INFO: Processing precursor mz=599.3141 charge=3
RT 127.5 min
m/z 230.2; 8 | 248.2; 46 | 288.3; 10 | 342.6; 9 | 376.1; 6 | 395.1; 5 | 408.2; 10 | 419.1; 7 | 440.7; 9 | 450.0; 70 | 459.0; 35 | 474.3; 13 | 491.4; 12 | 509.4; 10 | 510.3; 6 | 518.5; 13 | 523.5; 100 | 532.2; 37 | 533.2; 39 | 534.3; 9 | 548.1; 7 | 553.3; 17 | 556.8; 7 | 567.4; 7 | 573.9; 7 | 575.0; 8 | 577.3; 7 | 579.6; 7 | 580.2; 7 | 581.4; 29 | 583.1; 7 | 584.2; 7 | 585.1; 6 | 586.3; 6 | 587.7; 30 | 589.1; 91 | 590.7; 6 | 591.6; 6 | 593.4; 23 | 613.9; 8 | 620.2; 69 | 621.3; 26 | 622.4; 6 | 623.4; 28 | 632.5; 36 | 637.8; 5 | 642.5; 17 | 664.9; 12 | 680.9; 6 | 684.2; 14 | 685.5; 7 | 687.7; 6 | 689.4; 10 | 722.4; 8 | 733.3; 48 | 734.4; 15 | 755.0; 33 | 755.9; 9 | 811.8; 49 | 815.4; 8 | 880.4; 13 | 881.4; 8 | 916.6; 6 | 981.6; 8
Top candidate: [TMT6plex]-HSVMMTFLSNMLR
Confidence: near certain
Modified residues: a TMT 6/10/11-plex tag on the N-terminus | Monoisotopic mass: 1794.9146 Da | Precursor error: +3.3 ppm | Backbone bonds with an ion: 10 of 12 | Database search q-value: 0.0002 | Organism: Homo sapiens
Fragment ions: 589.1 = b8++; 620.2 = y5; 811.8 = b12++; 733.3 = y6; 533.2 = y4; 532.2 = b7++; 632.5 = b9++; 459.0 = b6++; 755.0 = b11++; 623.4 = b9-H2O++; 621.3 = y5 M+1; 593.4 = parent-H2O+++; 553.3 = b3; 734.4 = y6 M+1; 684.2 = b4; 880.4 = y7; 491.4 = y8++; 288.3 = y2; 689.4 = b10++; 408.2 = b5++; 342.6 = b4++; 534.3 = y4 M+1; 440.7 = y7++; 881.4 = y7 M+1; 815.4 = b5; 981.6 = y8; 419.1 = y3; 556.8 = y9++

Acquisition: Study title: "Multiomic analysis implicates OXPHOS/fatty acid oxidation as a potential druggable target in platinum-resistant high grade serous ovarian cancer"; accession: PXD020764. Derived from Homo sapiens. Experimental condition: material: cells; health: high grade serous ovarian cancer; extract: acetyl-lysine peptide enrichment (acetylome); multiplexed conditions: cell line pairs (platinum-sensitive and resistant), carboplatin 8 h, 24 h or vehicle, plus bridge channel. Digest: trypsin. Which instrument and fragmentation? Orbitrap Fusion and CID. Fragments were measured at unit resolution, so match them within 0.5 m/z.